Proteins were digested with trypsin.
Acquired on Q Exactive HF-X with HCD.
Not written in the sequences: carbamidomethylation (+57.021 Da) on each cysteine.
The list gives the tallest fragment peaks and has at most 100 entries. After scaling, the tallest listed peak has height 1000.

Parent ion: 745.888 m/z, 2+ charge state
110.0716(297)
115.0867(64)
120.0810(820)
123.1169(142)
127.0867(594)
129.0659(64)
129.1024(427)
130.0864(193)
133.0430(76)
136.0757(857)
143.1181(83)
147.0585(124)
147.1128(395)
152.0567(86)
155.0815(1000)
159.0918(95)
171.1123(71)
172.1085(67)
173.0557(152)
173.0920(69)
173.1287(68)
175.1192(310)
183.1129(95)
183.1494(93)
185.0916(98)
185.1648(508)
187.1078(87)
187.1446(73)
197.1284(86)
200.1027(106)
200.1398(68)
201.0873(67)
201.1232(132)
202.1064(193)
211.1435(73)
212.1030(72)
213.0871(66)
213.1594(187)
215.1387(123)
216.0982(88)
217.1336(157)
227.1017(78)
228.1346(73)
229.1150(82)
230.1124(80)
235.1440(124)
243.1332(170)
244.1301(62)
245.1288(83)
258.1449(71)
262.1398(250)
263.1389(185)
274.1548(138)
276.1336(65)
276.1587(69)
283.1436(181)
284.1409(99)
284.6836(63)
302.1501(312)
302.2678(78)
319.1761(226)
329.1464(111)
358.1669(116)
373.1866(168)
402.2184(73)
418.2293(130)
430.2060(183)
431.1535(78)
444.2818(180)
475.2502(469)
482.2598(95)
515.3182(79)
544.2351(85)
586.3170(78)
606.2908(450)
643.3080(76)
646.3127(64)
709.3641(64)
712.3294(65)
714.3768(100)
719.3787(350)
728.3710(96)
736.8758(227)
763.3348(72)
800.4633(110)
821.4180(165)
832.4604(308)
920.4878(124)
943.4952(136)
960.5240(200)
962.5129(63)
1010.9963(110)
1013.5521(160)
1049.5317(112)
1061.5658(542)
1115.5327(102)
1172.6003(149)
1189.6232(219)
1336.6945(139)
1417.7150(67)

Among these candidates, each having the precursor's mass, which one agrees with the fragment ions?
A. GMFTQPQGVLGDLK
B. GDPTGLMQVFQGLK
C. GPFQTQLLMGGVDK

Best fit: C
Matching the b and y ions to the spectrum gives 1 for A, 2 for B and 14 for C.

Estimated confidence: confident
Annotated peaks: 155.0815 (b2) | 120.0810 (immonium F) | 127.0867 (a2) | 1061.5658 (y10) | 475.2502 (y5) | 606.2908 (y6) | 129.1024 (y1-H2O) | 147.1128 (y1) | 719.3787 (y7) | 302.1501 (b3) | 832.4604 (y8) | 262.1398 (y2) | 736.8758 (precursor-H2O 2+) | 1189.6232 (y11) | 960.5240 (y9) | 130.0864 (y1-NH3) | 430.2060 (b4) | 373.1866 (PFQ internal) | 217.1336 (PF-CO internal) | 1172.6003 (y11-NH3) | 1336.6945 (y12) | 274.1548 (a3) | 943.4952 (y9-NH3) | 418.2293 (y4) | 329.1464 (GGVD internal) | 284.1409 (b3-H2O) | 245.1288 (PF internal) | 230.1124 (QT internal) | 212.1030 (QT-H2O internal) | 276.1336 (FQ internal) | 244.1301 (y2-H2O)